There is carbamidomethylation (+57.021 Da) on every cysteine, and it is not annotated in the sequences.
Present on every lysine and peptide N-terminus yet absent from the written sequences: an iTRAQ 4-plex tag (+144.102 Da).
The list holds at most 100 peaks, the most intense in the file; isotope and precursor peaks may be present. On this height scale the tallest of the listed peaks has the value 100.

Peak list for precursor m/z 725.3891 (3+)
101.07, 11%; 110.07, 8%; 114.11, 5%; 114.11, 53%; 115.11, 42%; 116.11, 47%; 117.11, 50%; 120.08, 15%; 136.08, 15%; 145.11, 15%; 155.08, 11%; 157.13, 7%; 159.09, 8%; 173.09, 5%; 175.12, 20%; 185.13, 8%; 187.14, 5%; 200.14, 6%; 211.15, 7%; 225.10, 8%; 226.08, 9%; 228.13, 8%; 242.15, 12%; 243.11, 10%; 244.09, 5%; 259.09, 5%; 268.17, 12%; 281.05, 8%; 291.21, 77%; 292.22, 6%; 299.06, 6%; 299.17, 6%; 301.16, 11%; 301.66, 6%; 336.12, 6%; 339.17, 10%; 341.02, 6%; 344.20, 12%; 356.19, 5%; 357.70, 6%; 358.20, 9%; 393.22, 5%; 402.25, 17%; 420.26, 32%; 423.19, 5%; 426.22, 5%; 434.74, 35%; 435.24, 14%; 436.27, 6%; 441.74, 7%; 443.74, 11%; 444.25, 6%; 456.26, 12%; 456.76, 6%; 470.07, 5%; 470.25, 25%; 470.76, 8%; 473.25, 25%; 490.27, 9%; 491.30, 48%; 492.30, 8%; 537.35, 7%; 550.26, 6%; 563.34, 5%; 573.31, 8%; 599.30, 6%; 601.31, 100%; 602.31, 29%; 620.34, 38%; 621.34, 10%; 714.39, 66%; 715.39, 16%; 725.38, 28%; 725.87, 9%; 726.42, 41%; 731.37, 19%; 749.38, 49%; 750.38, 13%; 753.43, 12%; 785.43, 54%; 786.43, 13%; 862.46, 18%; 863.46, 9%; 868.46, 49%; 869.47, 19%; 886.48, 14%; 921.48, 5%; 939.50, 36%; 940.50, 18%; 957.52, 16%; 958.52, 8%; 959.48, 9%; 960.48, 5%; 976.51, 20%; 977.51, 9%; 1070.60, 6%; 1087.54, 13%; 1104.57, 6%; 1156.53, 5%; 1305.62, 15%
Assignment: AQEQLATALQNLEEAEK - confident, 99%
Formula: C87[13C]6H156N24[15N]2O33; Monoisotopic mass: 2173.1470 Da; Error: -0.7 ppm; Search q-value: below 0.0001; Organism: Mus musculus; Neutral mass: 2173.145 Da
Identified fragments:
291.21  y1
420.26  y2
491.30  y3
620.34  y4
749.38  y5
862.46  y6
976.51  y7
1104.57  y8
344.20  b2
473.25  b3
601.31  b4
714.39  b5
785.43  b6
886.48  b7
957.52  b8
1070.60  b9
402.25  y2-H2O
731.37  y5-H2O
959.48  y7-NH3
1087.54  y8-NH3
868.46  b7-H2O
939.50  b8-H2O
573.31  a4
155.08  internal AT-H2O
157.13  internal LA-CO
173.09  internal AT
185.13  internal LA
200.14  internal NL-CO
228.13  internal NL
242.15  internal QL
243.11  internal QN
259.09  internal EE
356.19  internal LQN
101.07  immonium Q
145.11  whole tag
114.11  reporter ion
114.11  reporter ion
115.11  reporter ion
116.11  reporter ion
117.11  reporter ion
292.22  y1 13C
492.30  y3 13C
602.31  b4 13C
621.34  y4 13C
715.39  b5 13C
750.38  y5 13C
786.43  b6 13C
863.46  y6 13C
869.47  b7-H2O 13C
940.50  b8-H2O 13C
958.52  b8 13C
960.48  y7-NH3 13C
977.51  y7 13C

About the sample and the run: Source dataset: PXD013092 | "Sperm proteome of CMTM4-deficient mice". The sample was obtained from Mus musculus. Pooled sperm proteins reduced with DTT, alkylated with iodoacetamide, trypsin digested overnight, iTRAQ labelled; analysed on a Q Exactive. The sample: material: sperm; itraq mix: Cmtm4 knockout and wild type. The proteins had been digested by trypsin. Spectra were acquired on Q Exactive.